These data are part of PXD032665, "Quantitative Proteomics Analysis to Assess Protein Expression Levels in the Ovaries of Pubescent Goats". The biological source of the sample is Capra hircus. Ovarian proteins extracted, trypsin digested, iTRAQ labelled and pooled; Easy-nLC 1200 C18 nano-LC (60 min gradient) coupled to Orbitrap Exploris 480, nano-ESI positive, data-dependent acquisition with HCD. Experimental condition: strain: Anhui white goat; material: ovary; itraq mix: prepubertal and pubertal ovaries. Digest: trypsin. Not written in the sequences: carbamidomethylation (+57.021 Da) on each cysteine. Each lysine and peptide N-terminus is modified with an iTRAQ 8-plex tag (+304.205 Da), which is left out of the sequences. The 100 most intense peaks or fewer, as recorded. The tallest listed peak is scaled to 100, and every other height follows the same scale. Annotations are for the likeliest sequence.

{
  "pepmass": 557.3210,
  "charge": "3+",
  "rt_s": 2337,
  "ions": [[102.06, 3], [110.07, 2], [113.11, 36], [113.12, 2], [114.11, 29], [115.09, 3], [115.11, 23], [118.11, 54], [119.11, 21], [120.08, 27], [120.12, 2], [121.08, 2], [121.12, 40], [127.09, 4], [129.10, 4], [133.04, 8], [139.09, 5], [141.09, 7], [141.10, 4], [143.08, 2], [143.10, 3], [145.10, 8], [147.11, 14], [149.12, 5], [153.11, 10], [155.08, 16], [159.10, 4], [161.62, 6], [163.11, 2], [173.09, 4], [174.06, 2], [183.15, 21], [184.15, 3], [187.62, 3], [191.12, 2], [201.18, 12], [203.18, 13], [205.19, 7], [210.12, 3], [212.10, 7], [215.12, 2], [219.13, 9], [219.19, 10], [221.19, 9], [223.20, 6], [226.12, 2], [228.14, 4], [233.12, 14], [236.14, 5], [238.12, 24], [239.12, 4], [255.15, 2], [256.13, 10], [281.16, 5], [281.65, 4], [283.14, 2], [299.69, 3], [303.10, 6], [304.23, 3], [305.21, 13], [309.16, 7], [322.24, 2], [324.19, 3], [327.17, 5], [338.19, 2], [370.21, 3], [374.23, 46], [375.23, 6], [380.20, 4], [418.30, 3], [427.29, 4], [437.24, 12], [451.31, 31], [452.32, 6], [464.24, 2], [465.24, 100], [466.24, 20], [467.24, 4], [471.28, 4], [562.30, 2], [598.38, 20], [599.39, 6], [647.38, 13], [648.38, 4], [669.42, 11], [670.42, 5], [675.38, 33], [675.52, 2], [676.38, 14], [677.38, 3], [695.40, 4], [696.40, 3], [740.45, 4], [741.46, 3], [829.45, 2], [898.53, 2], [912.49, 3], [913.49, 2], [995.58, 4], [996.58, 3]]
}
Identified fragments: y1 +K = 451.31 | y2 +F = 598.38 | y2++ = 299.69 | y3 +A = 669.42 | y4 +A = 740.45 | y6 +GT = 898.53 | y7 +P = 995.58 | b1 +C = 465.24 | b2 +P = 562.30 | b3 +L = 675.38 | b5 +PG = 829.45 | b6-H2O = 912.49 | a1 = 437.24 | a3 = 647.38 | imm. C(cam) = 133.04 | intact tag = 305.21 | tag reporter = 113.11 | tag reporter = 113.12 | tag reporter = 114.11 | tag reporter = 115.11 | tag reporter = 118.11 | tag reporter = 119.11 | tag reporter = 120.12 | tag reporter = 121.12 | y1 isotope = 452.32 | b1 isotope = 466.24 | a3 isotope = 648.38 | y3 isotope = 670.42 | b3 isotope = 676.38 | b3 2nd isotope = 677.38 | y4 isotope = 741.46 | b6-H2O isotope = 913.49 | y7 isotope = 996.58
Top candidate: CPLPGTAAFK (confidence 0.99)
Modified residues: only the fixed ones
Molecular formula: C62[13C]14H124N18[15N]2O19S
Backbone bonds with an ion: 9 of 9
Taxon: Capra hircus